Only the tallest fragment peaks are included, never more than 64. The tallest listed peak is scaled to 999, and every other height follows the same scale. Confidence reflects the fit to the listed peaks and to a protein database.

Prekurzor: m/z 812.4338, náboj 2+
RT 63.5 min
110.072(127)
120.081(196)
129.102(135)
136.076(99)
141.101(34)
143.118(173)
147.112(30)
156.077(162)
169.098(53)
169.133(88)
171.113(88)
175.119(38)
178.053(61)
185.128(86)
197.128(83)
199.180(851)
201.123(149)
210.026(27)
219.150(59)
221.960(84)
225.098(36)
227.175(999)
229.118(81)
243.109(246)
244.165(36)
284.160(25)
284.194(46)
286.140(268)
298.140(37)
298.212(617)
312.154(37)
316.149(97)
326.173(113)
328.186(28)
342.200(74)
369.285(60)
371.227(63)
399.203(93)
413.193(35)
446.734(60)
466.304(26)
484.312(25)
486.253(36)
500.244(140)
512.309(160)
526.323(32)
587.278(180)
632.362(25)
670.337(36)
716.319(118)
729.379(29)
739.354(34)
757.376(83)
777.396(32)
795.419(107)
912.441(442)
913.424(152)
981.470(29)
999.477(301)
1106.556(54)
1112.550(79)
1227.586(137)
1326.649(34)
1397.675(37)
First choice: LIAVDISPVESTGVSH (confidence 0.99)
Theoretical neutral mass: 1622.8516 Da | Mass error: +0.9 ppm | Protein's organism: Homo sapiens | Order not shown by the fragments: P8-V9, G13-V14
Ions assigned: 110.072 Imm-H, 143.118 int(AV-28), 156.077 y1, 169.133 int(PV-28), 171.113 int(AV), 185.128 int(IA), 197.128 int(PV), 199.180 a2, 201.123 int(IS), 225.098 y2-18, 227.175 b2, 229.118 int(DI), 243.109 y2, 284.160 int(SPV), 284.194 int(IAV), 286.140 int(AVD), 298.140 int(DIS-18), 298.212 b3, 316.149 int(DIS), 326.173 int(PVE), 328.186 int(VDI), 399.203 y4, 484.312 a5, 500.244 y5, 512.309 b5, 587.278 y6, 716.319 y7, 912.441 y9, 981.470 y10-18, 999.477 y10, 1112.550 y11, 1227.586 y12, 1326.649 y13, 1397.675 y14

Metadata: Sample: Homo sapiens. Conditions of this sample: material: colon tissue; method: LC-MS/MS, Q Exactive HF. Fragmentation used: HCD.